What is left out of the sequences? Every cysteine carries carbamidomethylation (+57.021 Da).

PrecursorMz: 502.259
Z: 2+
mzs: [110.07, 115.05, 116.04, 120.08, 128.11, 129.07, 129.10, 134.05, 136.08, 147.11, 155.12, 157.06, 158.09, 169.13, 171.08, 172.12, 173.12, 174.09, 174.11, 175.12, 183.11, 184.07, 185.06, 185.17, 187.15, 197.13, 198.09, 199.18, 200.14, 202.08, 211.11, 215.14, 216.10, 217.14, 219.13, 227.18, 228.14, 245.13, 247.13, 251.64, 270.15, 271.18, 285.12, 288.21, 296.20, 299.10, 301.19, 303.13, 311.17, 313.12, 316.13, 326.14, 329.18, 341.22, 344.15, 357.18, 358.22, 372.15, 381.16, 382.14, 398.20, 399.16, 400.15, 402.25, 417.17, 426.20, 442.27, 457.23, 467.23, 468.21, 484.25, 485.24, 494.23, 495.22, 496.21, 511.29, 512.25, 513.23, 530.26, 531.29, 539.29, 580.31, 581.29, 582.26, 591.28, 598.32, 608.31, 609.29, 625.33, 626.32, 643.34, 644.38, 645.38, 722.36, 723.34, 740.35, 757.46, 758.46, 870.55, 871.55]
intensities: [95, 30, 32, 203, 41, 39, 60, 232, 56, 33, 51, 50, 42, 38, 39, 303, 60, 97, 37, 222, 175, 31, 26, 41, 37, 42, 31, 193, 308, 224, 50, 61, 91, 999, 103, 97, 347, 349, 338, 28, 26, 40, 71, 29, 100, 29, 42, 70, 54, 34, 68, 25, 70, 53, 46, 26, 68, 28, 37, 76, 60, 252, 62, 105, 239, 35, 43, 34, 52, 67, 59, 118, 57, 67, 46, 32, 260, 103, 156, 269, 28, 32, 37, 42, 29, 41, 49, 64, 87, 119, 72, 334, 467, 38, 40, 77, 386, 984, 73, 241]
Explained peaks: 134.05 = y1, 247.13 = y2, 202.08 = b2, 316.13 = b3, 417.17 = b4, 530.26 = b5, 643.34 = b6, 116.04 = y1-H2O, 344.15 = y3-NH3, 457.23 = y4-NH3, 184.07 = b2-H2O, 185.06 = b2-NH3, 299.10 = b3-NH3, 399.16 = b4-H2O, 512.25 = b5-H2O, 513.23 = b5-NH3, 625.33 = b6-H2O, 626.32 = b6-NH3, 740.35 = b7-NH3, 174.09 = a2, 285.12 = int(SNT-H2O), 303.13 = int(SNT), 311.17 = int(NTL-H2O), 329.18 = int(NTL), 341.22 = int(LLN), 442.27 = int(NTLL)
Call: NSNTLLNLD [0.99]
Mods: none; Chemical formula: C41H70N12O17; Monoisotopic mass: 1002.4982 Da; Matched intensity: 25%; Bonds covered: 7 of 8; From protein: Laminin subunit alpha-3 (LAMA3, Q16787); Precursor neutral mass: 1002.503 Da

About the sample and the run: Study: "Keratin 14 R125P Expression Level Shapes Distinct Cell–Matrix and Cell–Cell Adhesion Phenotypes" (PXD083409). Organism(s): Homo sapiens. The study asks how the expression level of the dominant keratin 14 R125P mutation, which causes epidermolysis bullosa simplex, reshapes the adhesome and matrisome. Integrin adhesion complexes were isolated from isogenic human keratinocyte lines expressing defined ratios of wild-type and mutant K14 and quantified by label-free spectral-count proteomics. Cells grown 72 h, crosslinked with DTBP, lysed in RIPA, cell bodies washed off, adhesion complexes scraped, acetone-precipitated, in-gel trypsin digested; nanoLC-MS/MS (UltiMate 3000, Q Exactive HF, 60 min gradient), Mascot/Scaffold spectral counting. The sample: material: integrin adhesion complexes from keratinocytes; time: 72 h culture; extract: DTBP-crosslinked integrin adhesion complex isolation, in-gel trypsin digestion. Cleaved with trypsin. Measurements were performed with Q Exactive HF as the instrument.